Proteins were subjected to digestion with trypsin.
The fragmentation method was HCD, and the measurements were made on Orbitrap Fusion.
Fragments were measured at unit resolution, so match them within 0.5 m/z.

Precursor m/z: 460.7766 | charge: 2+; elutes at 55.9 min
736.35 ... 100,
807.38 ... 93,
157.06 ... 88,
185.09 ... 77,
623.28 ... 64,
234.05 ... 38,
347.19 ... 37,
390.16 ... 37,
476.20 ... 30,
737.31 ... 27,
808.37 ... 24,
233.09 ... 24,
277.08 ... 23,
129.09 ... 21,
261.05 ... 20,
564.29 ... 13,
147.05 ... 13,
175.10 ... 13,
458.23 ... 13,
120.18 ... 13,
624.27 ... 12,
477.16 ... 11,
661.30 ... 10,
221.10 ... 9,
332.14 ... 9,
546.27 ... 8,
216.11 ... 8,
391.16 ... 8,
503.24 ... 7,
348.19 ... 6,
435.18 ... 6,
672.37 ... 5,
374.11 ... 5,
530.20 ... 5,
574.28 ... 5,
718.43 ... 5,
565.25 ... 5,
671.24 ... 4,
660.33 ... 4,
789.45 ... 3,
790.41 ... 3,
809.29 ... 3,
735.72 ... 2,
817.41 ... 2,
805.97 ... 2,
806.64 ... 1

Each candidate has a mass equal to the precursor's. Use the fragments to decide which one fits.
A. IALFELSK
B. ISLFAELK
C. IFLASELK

Candidate A.

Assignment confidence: 99%
What each peak is:
- 120.18: F immonium
- 129.09: y1-H2O+
- 147.05: y1+
- 157.06: a2+
- 185.09: b2+
- 216.11: y2-H2O+
- 234.05: y2+
- 347.19: y3+
- 458.23: y4-H2O+
- 476.20: y4+
- 477.16: y4+ M+1
- 546.27: a5+
- 574.28: b5+
- 623.28: y5+
- 624.27: y5+ M+1
- 718.43: y6-H2O+
- 736.35: y6+
- 737.31: y6+ M+1
- 789.45: y7-H2O+
- 807.38: y7+
- 808.37: y7+ M+1